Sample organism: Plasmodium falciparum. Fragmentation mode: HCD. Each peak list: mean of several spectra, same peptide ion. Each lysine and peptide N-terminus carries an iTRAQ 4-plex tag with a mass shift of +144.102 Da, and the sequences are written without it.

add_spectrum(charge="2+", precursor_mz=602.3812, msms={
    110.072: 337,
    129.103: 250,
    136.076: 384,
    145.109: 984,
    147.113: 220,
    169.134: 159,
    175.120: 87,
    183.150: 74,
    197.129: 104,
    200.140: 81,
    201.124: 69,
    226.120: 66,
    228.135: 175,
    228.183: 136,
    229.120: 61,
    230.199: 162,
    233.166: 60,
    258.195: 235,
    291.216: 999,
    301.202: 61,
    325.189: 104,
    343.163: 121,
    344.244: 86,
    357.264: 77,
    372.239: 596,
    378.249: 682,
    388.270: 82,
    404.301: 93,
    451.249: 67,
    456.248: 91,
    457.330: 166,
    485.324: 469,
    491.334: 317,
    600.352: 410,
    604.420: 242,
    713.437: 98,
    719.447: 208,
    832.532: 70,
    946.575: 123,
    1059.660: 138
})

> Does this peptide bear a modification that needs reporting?
No, none to report.

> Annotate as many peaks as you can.
* 291.216 = y1 +K
* 378.249 = y2 +S
* 491.334 = y3 +I
* 604.420 = y4 +I
* 719.447 = y5 +D
* 832.532 = y6 +I
* 946.575 = y7 +N
* 258.195 = b1 +L
* 372.239 = b2 +N
* 485.324 = b3 +I
* 600.352 = b4 +D
* 713.437 = b5 +I
* 230.199 = a1
* 344.244 = a2
* 457.330 = a3
* 200.140 = NI-CO internal
* 201.124 = IS internal
* 228.135 = NI internal
* 229.120 = ID internal
* 343.163 = NID internal
* 456.248 = NIDI internal
* 145.109 = intact tag

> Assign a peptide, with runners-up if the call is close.
LNIDIISK (secure, 99%)

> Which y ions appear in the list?
y1, y2, y3, y4, y5, y6 and y7.

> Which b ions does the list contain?
b1, b2, b3, b4 and b5.